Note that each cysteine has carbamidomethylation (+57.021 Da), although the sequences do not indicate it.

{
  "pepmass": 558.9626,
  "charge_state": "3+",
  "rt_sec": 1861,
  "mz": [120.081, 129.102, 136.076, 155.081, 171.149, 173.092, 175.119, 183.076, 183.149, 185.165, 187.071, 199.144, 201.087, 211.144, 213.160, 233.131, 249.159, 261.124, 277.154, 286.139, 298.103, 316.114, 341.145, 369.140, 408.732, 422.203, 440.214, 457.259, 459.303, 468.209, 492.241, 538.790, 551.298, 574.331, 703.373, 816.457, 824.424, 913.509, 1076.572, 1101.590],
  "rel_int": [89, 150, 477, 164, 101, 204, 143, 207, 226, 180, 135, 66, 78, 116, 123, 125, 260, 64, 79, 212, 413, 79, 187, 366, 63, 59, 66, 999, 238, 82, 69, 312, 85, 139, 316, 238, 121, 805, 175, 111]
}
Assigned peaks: 175.119 y1 +R | 459.303 y4 +GKV | 574.331 y5 +D | 703.373 y6 +E | 816.457 y7 +L | 408.732 y7++ | 913.509 y8 +P | 457.259 y8++ | 1076.572 y9 +Y | 538.790 y9++ | 201.087 b2 +EA | 316.114 b3 +D | 183.076 b2-H2O | 298.103 b3-H2O | 369.140 b4-H2O | 468.209 b5-H2O | 173.092 a2 | 183.149 PL-CO internal | 185.165 VI-CO internal | 187.071 AD internal | 211.144 PL internal | 213.160 VI internal | 249.159 IY-CO internal | 261.124 YP internal | 277.154 IY internal | 286.139 DAV internal | 136.076 immonium Y
Possible sequences: {"EADAVIYPLEDGKVR": 0.99}
PTMs: none
Chemical formula: C74H119N19O25
Precursor error: +2.1 ppm
Share of listed intensity explained: 83%
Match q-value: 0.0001
Taxon: Acetivibrio thermocellus
Residues whose order the peaks leave open: E1-A2, A4-I6, G12-V14

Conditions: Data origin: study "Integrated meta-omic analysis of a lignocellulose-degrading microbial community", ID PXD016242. The sample: organism: SEM1b microbial consortium (Ruminiclostridium thermocellum, Coprothermobacter proteolyticus, Methanothermobacter thermautotrophicus and others); material: cells from culture; medium: spruce cellulose medium; time: 23 h. Digest: trypsin. The mass spectrometer used was Q Exactive, with HCD as the fragmentation method.